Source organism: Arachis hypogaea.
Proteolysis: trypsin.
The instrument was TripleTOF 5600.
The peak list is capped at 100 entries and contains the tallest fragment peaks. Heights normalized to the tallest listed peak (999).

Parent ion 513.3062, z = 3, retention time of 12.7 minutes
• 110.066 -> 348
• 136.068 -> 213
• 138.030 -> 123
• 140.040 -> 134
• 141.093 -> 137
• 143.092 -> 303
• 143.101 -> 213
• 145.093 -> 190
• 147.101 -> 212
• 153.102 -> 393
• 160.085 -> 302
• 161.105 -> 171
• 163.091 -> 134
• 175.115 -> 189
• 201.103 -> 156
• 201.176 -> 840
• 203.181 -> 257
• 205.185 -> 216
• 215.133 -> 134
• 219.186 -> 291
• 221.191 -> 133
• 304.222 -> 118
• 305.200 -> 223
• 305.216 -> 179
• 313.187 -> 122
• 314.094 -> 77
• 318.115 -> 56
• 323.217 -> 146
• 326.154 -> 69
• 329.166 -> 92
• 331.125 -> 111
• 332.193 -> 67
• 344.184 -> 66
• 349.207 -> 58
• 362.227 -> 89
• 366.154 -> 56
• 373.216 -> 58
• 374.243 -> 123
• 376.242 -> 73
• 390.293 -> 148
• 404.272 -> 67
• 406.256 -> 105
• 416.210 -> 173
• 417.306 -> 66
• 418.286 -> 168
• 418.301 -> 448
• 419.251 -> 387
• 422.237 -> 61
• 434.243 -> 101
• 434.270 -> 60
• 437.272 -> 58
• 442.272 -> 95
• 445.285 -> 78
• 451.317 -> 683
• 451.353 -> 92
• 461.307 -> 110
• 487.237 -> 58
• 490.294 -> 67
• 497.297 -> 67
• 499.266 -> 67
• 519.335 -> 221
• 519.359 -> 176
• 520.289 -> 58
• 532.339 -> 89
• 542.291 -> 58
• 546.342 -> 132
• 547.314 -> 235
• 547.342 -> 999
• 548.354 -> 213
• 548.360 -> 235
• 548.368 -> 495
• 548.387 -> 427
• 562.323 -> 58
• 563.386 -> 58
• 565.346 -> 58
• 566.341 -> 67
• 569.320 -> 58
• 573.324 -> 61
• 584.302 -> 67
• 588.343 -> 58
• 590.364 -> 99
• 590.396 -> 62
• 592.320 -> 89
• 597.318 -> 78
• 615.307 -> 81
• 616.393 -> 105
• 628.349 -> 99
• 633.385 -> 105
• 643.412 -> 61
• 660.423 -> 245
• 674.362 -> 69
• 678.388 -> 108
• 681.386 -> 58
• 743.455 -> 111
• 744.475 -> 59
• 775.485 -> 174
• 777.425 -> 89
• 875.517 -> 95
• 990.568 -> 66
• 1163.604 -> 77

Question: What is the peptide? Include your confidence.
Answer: [+304.2054]-IEITNDPK[+304.2054]
Conf.: almost certain, 99%

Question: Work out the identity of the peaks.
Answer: [(451.317, "y1+"), (548.368, "y2+"), (777.425, "y4+"), (418.301, "b1+"), (547.342, "b2+"), (660.423, "b3+"), (875.517, "b5+"), (743.455, "b4-H2O+"), (519.335, "a2+"), (331.125, "internal-TND"), (344.184, "internal-EIT")]